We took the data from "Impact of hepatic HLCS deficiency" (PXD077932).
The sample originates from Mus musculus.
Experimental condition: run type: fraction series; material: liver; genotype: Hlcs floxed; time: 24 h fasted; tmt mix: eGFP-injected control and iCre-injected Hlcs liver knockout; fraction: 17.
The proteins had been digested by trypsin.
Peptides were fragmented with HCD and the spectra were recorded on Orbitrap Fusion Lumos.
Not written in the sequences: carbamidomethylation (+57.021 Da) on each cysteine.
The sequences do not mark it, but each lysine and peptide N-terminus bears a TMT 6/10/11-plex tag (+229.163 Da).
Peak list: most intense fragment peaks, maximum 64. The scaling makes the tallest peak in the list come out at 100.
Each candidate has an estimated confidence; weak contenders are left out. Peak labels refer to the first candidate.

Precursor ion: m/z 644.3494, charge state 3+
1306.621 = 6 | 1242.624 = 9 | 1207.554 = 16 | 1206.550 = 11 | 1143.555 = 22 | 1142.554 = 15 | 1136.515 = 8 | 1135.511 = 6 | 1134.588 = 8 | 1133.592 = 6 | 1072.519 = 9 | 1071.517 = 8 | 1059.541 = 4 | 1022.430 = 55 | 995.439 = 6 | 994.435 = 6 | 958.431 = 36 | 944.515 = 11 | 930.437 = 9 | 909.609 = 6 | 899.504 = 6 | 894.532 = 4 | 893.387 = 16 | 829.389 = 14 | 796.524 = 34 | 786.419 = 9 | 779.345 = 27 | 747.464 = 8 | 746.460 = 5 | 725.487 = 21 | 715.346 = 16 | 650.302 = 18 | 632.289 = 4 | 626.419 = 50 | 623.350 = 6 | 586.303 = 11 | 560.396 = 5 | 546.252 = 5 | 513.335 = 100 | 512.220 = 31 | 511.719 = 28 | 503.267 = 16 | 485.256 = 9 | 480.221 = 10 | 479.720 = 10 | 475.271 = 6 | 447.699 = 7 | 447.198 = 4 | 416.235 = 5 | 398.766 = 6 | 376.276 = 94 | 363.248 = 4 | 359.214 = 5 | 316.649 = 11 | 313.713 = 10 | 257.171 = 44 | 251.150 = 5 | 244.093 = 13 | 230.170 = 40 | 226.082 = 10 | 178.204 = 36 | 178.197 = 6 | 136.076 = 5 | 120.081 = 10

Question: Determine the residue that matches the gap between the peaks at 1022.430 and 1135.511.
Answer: The difference is 113.081, which corresponds to leucine or isoleucine (L/I), residue mass 113.084.

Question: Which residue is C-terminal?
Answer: That is lysine (K).

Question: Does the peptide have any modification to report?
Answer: Reportable modification: yes; oxidation on M4.

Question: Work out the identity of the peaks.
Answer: y1+ +K = 376.276; y2+ +H = 513.335; y2++ = 257.171; y3+ +L = 626.419; y3++ = 313.713; y4+ +V = 725.487; y4++ = 363.248; y5+ +A = 796.524; y5++ = 398.766; y6+ +I = 909.609; b1+ +E = 359.214; b2+ +G = 416.235; b3+ +S = 503.267; b4+ +M[+15.9949] = 650.302; b5+ +E = 779.345; b6+ +N = 893.387; b7+ +E = 1022.430; b8+ +I = 1135.511; b9+ +A = 1206.550; b3-H2O+ = 485.256; b4-CH4SO+ = 586.303; b4-H2O+ = 632.289; b5-CH4SO+ = 715.346; b6-CH4SO+ = 829.389; b7-CH4SO+ = 958.431; b8-CH4SO+ = 1071.517; b9-CH4SO+ = 1142.554; a3+ = 475.271; a7+ = 994.435; EN-H2O internal = 226.082; EN internal = 244.093; LH internal = 251.150; tag ion = 230.170; a7+ isotope = 995.439; b8-CH4SO+ isotope = 1072.519; b9+ isotope = 1207.554

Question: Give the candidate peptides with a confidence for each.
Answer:
1. EGSM[+15.9949]ENEIAVLHK (0.99)